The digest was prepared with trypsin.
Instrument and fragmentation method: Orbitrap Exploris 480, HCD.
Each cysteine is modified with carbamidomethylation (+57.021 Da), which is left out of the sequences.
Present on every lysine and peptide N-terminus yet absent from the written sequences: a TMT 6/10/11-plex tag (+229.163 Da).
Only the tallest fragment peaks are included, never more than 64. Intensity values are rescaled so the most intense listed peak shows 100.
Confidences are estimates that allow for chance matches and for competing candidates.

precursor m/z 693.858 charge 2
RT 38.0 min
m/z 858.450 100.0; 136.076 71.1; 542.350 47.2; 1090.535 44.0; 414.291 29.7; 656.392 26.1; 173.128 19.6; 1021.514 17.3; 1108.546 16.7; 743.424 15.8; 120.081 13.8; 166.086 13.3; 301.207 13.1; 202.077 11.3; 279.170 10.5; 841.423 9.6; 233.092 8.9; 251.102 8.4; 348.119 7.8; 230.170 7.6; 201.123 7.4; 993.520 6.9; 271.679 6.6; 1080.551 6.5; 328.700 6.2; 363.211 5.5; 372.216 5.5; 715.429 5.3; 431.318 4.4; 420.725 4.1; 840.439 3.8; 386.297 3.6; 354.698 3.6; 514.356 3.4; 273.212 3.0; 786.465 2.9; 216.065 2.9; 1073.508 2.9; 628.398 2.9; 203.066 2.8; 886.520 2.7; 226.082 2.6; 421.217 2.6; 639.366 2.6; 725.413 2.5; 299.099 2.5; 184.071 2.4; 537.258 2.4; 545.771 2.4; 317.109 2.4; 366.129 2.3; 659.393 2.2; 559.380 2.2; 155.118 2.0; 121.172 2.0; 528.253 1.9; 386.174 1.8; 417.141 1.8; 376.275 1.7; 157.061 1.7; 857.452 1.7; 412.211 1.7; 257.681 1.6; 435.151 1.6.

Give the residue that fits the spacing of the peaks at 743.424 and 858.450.
The match is aspartate (D): gap 115.026, residue mass 115.027.

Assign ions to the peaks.
166.086 is y1 +F | 279.170 is y2 +L | 301.207 is b1 +A | 414.291 is b2 +L | 542.350 is b3 +Q | 656.392 is b4 +N | 743.424 is b5 +S | 858.450 is b6 +D | 1021.514 is b7 +Y | 1108.546 is b8 +S | 639.366 is b4-NH3 | 725.413 is b5-H2O | 840.439 is b6-H2O | 841.423 is b6-NH3 | 1090.535 is b8-H2O | 273.212 is a1 | 386.297 is a2 | 514.356 is a3 | 628.398 is a4 | 715.429 is a5 | 993.520 is a7 | 1080.551 is a8 | 173.128 is int SL-CO | 201.123 is int SL | 203.066 is int SD | 233.092 is int YS-H2O | 251.102 is int YS | 299.099 is int NSD-H2O | 317.109 is int NSD | 348.119 is int SDY-H2O | 366.129 is int SDY | 120.081 is immonium F | 136.076 is immonium Y | 230.170 is tag ion

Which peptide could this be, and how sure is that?
  ALQNSDYSLF (99%)